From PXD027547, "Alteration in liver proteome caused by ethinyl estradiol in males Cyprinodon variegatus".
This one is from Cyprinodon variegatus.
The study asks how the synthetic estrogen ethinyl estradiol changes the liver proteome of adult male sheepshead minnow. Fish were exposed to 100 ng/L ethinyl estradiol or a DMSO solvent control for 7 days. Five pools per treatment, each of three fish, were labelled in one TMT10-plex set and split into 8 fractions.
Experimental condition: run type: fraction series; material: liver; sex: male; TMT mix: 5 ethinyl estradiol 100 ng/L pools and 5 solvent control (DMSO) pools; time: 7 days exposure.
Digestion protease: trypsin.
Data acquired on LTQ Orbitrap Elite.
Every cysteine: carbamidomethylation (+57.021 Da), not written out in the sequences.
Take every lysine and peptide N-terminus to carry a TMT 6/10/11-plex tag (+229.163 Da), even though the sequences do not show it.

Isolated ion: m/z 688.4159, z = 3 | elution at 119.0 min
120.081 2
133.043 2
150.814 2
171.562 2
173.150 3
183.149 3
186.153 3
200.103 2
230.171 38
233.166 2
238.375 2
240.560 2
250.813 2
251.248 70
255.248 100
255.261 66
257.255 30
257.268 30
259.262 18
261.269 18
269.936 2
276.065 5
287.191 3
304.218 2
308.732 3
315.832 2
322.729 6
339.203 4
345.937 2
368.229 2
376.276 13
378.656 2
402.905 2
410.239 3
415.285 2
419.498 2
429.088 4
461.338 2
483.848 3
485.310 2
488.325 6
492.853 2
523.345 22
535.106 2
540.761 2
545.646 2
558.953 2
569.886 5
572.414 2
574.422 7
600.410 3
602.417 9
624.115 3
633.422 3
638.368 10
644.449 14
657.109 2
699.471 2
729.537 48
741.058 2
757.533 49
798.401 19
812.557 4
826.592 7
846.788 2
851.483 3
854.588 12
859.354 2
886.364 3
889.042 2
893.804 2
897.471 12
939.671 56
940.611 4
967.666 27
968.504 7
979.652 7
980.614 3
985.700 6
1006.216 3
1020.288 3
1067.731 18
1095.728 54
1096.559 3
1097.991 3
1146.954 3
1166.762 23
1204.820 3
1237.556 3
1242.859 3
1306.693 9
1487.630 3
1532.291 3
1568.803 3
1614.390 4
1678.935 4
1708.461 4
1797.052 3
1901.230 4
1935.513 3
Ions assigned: y_1 (376.28) | y_2 (523.35) | y_3 (638.37) | y_4 (798.40) | y_5 (897.47) | y_6 (968.50) | y_7 (1096.56) | y_9 (1306.69) | b_1 (287.19) | b_2 (644.45) | b_2(2+) (322.73) | b_3 (757.53) | b_4 (854.59) | b_5 (967.67) | b_6 (1095.73) | b_7 (1166.76) | b_8(2+) (633.42) | a_3 (729.54) | a_4 (826.59) | a_5 (939.67) | a_6 (1067.73) | internal PIQ (339.20) | internal PIQA (410.24) | imm(F) (120.08) | imm(C(cam)) (133.04) | whole tag (230.17)
Assignment: GKLPIQAVCDFK (99%)
Chemical formula: C86[13C]12H162N19[15N]3O23S; Precursor error: +2.0 ppm; Bond coverage: 11 of 11; Order taken from the database: none